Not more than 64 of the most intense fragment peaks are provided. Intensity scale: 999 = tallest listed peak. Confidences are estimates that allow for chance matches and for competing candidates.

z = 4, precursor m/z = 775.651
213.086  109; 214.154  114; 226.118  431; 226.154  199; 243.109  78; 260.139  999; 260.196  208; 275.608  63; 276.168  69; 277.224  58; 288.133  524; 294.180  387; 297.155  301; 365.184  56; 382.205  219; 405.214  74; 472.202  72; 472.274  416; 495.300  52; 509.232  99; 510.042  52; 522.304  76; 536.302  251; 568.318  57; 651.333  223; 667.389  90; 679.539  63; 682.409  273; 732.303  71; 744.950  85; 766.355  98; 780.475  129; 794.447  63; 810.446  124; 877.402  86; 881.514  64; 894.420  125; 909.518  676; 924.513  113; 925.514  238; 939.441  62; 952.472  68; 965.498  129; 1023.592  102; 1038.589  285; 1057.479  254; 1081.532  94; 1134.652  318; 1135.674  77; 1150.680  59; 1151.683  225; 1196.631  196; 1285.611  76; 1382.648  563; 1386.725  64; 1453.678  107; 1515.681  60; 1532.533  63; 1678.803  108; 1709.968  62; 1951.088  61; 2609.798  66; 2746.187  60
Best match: TWVSRPQVLEPKPQAPDLYQDDLEFK (prob. 0.99)
PTMs: none
Formula: C142H215N35O43
Monoisotopic mass: 3098.5713 Da
Share of listed intensity explained: 53%
Bonds covered: 13 of 25
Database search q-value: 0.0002
Residues whose order the peaks leave open: T1-W2, V3-E10, P11-K12, P13-Q14, L23-E24, F25-K26
Peaks accounted for:
213.086: PD internal
226.118: PQ internal
226.154: PK internal
260.139: a2+
276.168: y2-H2O+
288.133: b2+
294.180: y2+
297.155: PQA internal
405.214: y3-H2O+
472.202: QDDL internal
509.232: PQAPD internal
522.304: PKPQA internal
536.302: y4+
651.333: y5+
766.355: y6+
877.402: y7-NH3+
894.420: y7+
952.472: y16++
965.498: b17++
1057.479: y8+
1196.631: b10+
1285.611: y10+
1382.648: y11+
1453.678: y12+
1678.803: y14+

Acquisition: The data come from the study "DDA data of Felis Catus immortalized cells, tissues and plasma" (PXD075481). Source organism: Felis catus. Sample conditions: material: brain tissue; health: healthy. Enzyme: trypsin. Mass spectrometer: Q Exactive HF. Fragmentation method: HCD.